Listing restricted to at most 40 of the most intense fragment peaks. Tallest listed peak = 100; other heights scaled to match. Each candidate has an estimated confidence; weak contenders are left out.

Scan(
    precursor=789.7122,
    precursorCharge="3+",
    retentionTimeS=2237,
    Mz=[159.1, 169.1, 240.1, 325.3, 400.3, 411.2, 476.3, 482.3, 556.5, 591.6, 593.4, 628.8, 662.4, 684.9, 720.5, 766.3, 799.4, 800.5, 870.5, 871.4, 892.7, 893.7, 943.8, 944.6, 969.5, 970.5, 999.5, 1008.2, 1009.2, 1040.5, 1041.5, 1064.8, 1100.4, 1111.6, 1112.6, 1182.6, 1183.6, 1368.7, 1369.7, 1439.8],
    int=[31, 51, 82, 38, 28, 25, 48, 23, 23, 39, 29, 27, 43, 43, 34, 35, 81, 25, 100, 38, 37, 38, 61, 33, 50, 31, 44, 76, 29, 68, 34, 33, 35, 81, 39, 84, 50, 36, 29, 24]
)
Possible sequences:
1. APAIETSEEAWAAAVAHAN(deam)SVDR	0.95
Chemical formula: C101H155N29O37
Theoretical neutral mass: 2366.1139 Da
Precursor error: +0.4 ppm
Explained intensity: 89%
Bonds covered: 15 of 22
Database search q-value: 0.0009
Observed mass: 2366.115 Da
Explained peaks: 159.1 (imm(W)) | 169.1 (b2) | 240.1 (b3) | 400.3 (y7(2+) or b8(2+)) | 476.3 (y4) | 482.3 (b5) | 556.5 (y11(2+)) | 591.6 (y12(2+)) | 593.4 (b11(2+)) | 628.8 (b12(2+)) | 662.4 (y6) | 684.9 (y13(2+)) | 720.5 (y14(2+)) | 766.3 (y22(3+)) | 799.4 (y7 or b8) | 870.5 (y8) | 871.4 (y8 M+1) | 892.7 (y17(2+)) | 943.8 (y18(2+)) | 969.5 (y9) | 970.5 (y9 M+1) | 999.5 (b10) | 1008.2 (y19(2+)) | 1040.5 (y10) | 1041.5 (y10 M+1) | 1064.8 (y20(2+)) | 1100.4 (y21(2+)) | 1111.6 (y11) | 1112.6 (y11 M+1) | 1182.6 (y12) | 1183.6 (y12 M+1) | 1368.7 (y13) | 1369.7 (y13 M+1) | 1439.8 (y14)

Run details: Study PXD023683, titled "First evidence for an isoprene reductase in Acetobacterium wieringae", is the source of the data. Sample details: organism: enrichment culture (Acetobacterium wieringae and Comamonas sp.); material: cells; medium: H2/bicarbonate minimal medium; treatment: isoprene; time: 10 days. Cleavage enzyme: trypsin. The mass spectrometer used was Orbitrap Fusion Lumos, with HCD as the fragmentation method. Low-resolution MS/MS; allow 0.5 m/z on fragment masses.